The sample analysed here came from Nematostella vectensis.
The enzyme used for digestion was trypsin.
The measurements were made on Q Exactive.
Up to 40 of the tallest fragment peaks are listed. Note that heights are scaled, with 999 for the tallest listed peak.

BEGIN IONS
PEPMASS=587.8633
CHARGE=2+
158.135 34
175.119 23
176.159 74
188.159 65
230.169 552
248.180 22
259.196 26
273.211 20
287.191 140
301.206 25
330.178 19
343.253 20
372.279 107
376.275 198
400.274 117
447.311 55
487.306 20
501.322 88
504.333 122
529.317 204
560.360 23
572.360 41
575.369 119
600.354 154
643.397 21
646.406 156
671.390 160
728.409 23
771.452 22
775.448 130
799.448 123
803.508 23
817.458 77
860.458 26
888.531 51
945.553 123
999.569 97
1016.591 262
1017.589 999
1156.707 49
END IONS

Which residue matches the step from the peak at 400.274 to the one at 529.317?
The spacing comes out at 129.043. That corresponds to glutamate (E), residue mass 129.043.

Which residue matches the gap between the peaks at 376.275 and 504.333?
The peaks are 128.058 apart, matching glutamine (Q) with residue mass 128.059.

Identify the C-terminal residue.
Lysine, K.

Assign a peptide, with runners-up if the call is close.
[TMT6plex]-GIEAAQK[TMT6plex] (firm, 99%)

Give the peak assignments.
[(230.169, "cleaved tag"), (259.196, "a1"), (287.191, "b1"), (372.279, "a2"), (376.275, "y1"), (400.274, "b2"), (487.306, "y2-NH3"), (501.322, "a3"), (504.333, "y2"), (529.317, "b3"), (572.360, "a4"), (575.369, "y3"), (600.354, "b4"), (643.397, "a5"), (646.406, "y4"), (671.390, "b5"), (771.452, "a6"), (775.448, "y5"), (799.448, "b6"), (888.531, "y6")]

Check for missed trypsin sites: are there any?
No missed cleavages.

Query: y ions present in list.
y1, y2, y3, y4, y5 and y6.